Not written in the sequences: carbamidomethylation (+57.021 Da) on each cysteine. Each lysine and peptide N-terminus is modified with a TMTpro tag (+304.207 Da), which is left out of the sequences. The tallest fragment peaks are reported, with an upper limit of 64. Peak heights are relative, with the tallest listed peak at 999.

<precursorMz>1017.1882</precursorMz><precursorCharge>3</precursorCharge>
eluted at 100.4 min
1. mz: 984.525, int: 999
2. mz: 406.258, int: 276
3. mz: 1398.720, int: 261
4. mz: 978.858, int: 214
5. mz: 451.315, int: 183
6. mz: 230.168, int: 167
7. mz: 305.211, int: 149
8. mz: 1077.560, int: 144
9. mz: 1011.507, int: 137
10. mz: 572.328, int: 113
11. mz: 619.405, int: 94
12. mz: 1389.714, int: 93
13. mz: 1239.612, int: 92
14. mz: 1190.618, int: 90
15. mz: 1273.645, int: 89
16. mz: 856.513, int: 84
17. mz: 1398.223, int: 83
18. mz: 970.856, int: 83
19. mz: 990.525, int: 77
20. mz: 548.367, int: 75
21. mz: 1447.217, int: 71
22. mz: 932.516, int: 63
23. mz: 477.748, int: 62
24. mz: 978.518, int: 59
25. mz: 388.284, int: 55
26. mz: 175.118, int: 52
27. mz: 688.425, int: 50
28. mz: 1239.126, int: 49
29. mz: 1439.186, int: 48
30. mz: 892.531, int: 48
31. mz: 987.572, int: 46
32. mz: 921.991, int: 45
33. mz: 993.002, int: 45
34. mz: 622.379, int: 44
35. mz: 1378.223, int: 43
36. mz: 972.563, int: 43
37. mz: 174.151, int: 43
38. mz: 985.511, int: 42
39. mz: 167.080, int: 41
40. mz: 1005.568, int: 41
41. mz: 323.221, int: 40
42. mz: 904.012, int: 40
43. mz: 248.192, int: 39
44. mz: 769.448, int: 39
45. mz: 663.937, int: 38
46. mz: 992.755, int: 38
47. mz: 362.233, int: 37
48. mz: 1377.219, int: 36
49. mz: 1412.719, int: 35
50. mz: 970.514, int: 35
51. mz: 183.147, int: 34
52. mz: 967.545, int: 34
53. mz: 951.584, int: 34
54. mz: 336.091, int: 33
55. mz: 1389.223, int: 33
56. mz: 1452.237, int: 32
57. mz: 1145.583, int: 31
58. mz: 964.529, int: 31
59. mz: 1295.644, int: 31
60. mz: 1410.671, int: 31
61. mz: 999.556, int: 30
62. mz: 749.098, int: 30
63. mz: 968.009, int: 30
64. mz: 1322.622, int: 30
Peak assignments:
451.32	y1 +K
622.38	y3 +GN
769.45	y4 +F
985.51	y6 +SE
1295.64	y8 +FY
1410.67	y9 +D
921.99	y10++ +K
1077.56	y13++ +PVD
1190.62	y15++ +PE
1322.62	y17++ +PS[Phospho]
406.26	b1 +T
1273.65	y17-H3PO4++
572.33	b3-H3PO4
984.53	parent-H3PO4+++
1011.51	parent-NH3+++
305.21	intact tag
What it could be:
1) TPS[Phospho]PEPVDKDFYSEFGNK | 90%
Modifications: phosphorylation on S3 | Chemical formula: C117[13C]21H209N24[15N]6O44P | Calculated monoisotopic mass: 3048.5303 Da | Explained intensity: 46% | Neutral mass: 3048.543 Da | Order not fixed by the main ion series: P2-S3, P4-E5, P6-D8, F11-Y12, S13-E14, G16-N17

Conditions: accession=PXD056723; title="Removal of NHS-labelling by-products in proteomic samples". Organisms in this study: Homo sapiens and Bos taurus. Experimental condition: strain: Expi293; material: cell line tryptic peptides; treatment: pooled quench conditions; extract: phosphopeptide enriched (Zr IMAC); pooled channels: Tris, hydroxylamine, methylamine quench. Proteins were digested with trypsin. Spectra were recorded on Orbitrap Ascend using HCD fragmentation.